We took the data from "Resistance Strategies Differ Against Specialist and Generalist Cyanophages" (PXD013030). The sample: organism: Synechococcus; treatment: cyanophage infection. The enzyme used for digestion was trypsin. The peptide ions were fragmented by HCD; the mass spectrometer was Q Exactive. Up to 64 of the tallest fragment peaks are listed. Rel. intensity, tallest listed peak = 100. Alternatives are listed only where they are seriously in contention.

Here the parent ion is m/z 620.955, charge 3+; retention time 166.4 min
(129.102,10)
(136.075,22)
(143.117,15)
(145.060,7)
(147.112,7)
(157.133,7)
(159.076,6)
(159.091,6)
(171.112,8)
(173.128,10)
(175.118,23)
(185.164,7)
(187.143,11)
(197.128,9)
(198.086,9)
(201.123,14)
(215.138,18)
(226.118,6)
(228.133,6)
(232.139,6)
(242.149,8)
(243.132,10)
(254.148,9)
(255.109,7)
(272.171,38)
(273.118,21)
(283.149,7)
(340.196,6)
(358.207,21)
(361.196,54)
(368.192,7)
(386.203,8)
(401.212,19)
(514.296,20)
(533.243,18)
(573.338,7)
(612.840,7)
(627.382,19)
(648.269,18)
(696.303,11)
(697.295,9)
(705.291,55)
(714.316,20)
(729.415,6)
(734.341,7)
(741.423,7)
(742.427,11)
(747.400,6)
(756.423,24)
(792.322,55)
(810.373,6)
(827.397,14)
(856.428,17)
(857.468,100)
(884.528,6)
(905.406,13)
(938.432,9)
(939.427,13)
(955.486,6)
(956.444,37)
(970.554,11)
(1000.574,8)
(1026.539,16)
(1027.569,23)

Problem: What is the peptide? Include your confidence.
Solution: QFHDSVLELSGN[+0.9840]GDWR
Conf.: 0.99

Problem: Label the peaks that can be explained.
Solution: Imm-W = 159.091 | y1 = 175.118 | y2 = 361.196 | y4 = 533.243 | y5 = 648.269 | b6-H2O = 696.303 | b6-NH3 = 697.295 | y6 = 705.291 | b6 = 714.316 | y7 = 792.322 | b7-NH3 = 810.373 | b7 = 827.397 | y8 = 905.406 | b8-H2O = 938.432 | b8 = 956.444

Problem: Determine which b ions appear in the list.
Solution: b6, b7 and b8.

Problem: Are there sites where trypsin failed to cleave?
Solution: Missed cleavages: none.

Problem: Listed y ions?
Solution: y1, y2, y4, y5, y6, y7 and y8.